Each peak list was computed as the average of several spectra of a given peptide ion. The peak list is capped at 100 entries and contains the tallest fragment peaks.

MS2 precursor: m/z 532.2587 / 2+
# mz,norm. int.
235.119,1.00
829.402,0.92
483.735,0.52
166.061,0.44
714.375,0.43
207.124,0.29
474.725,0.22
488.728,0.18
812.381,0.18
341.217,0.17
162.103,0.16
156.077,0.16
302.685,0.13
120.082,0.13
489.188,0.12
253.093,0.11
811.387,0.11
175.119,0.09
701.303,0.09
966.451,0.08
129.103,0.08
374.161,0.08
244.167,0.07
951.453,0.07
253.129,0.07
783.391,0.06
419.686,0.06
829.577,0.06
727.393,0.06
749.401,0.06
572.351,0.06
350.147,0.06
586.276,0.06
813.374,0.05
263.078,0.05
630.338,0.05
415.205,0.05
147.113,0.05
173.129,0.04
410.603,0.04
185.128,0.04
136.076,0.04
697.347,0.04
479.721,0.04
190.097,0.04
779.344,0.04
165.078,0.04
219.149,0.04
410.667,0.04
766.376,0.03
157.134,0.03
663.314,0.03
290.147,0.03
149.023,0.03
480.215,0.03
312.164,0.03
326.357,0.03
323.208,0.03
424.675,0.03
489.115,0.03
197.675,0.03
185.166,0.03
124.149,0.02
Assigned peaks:
129.10	y1-H2O
147.11	y1
207.12	a2
235.12	b2
244.17	y2
253.09	int(HN(deam))
323.21	y3-H2O
341.22	y3
350.15	b3
374.16	int(GC(cam)R)
415.21	y7^2+
483.74	y8^2+
489.19	int(N(deam)GC(cam)R)
697.35	y6-NH3
714.38	y6
812.38	y7-NH3
813.37	y7-NH3 M+1
829.40	y7
Top hit: PHN(deam)GC(cam)RPPK, probability 0.99
Calculated mass: 1062.5029 Da
Matched intensity: 57%
Cleavages seen: 6 of 8

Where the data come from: The sample material stems from Escherichia coli. Fragmentation type: HCD.